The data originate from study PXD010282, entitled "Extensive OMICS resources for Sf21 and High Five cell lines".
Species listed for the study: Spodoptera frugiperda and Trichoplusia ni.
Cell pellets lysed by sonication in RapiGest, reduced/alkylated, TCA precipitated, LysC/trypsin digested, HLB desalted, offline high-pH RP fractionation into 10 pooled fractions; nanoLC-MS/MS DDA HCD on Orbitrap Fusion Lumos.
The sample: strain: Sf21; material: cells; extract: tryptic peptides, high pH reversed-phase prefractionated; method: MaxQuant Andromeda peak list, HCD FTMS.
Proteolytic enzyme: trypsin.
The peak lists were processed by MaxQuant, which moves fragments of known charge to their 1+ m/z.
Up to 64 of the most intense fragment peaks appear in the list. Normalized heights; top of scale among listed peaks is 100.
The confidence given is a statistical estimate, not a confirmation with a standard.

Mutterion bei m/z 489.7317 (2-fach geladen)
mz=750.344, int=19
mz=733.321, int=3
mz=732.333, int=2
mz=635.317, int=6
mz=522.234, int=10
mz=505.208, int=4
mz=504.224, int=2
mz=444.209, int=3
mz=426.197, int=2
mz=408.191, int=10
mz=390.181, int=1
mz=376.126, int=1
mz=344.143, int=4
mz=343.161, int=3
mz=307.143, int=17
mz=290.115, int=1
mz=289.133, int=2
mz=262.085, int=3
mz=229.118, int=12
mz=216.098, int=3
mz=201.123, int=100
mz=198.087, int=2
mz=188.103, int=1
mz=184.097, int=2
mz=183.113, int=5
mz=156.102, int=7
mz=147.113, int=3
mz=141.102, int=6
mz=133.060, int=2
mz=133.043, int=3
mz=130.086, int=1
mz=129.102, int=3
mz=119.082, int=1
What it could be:
- DIDINTC[+57.0215]K (prob. 0.99)
PTMs: carbamidomethylation on C7; Monoisotopic mass: 977.4488 Da
Peak identities:
129.102: y1-H2O
130.086: y1-NH3
133.043: C(cam) immonium
147.113: y1
188.103: internal NT-CO
198.087: internal NT-H2O
201.123: a2
216.098: internal NT
229.118: b2
262.085: internal TC[+57.0215]
289.133: y2-H2O
290.115: y2-NH3
307.143: y2
343.161: internal DIN
344.143: b3
376.126: internal NTC[+57.0215]
390.181: y3-H2O
408.191: y3
444.209: internal DINT
504.224: y4-H2O
505.208: y4-NH3
522.234: y4
635.317: y5
732.333: y6-H2O
733.321: y6-NH3
750.344: y6